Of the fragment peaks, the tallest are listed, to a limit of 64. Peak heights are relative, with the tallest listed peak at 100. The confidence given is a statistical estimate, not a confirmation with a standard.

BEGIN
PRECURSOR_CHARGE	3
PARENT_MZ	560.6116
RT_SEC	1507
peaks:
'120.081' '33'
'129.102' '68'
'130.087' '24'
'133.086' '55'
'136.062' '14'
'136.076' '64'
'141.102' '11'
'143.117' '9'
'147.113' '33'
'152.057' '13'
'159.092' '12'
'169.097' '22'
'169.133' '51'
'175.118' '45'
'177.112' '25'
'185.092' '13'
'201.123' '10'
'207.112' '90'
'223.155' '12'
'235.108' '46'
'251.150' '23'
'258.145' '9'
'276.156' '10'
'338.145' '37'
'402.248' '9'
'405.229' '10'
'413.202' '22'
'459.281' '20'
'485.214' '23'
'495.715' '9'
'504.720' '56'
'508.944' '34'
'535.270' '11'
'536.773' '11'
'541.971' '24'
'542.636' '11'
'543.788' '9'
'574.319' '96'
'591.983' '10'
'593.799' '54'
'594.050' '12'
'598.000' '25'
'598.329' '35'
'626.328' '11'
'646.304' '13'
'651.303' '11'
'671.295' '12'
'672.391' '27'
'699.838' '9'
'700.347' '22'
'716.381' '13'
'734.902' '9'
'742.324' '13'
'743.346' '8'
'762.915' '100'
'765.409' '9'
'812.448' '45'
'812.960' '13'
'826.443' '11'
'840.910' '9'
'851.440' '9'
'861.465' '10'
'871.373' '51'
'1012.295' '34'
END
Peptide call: [+27.9949]-ATHFWAEHLPSVEK
Estimated confidence: 65%
Other candidates: AT[+27.9949]HFWAEHLPSVEK (prob. 10%)
The site of the modification is ambiguous.
Precursor neutral mass: 1678.813 Da
Explained peaks (first sequence): imm. F at 120.081, y1-H2O at 129.102, y1-NH3 at 130.087, y1 at 147.113, imm. W at 159.092, y2-H2O at 258.145, y2 at 276.156, b3 at 338.145, y7++ at 405.229, internal PSVE at 413.202, b4 at 485.214, b8-H2O++ at 495.715, b8++ at 504.720, b5 at 671.295, y6 at 672.391, b6 at 742.324, b7 at 871.373

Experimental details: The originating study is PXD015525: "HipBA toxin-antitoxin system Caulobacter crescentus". The sample comes from Caulobacter vibrioides NA1000. Conditions of this sample: strain: NA1000; material: cells; genotype: wild type; time: exponential phase; medium: PYE; extract: SCX fraction, IMAC phosphopeptide enrichment. Proteolytic enzyme: trypsin. The measurements used Q Exactive as the mass spectrometer and HCD for fragmentation.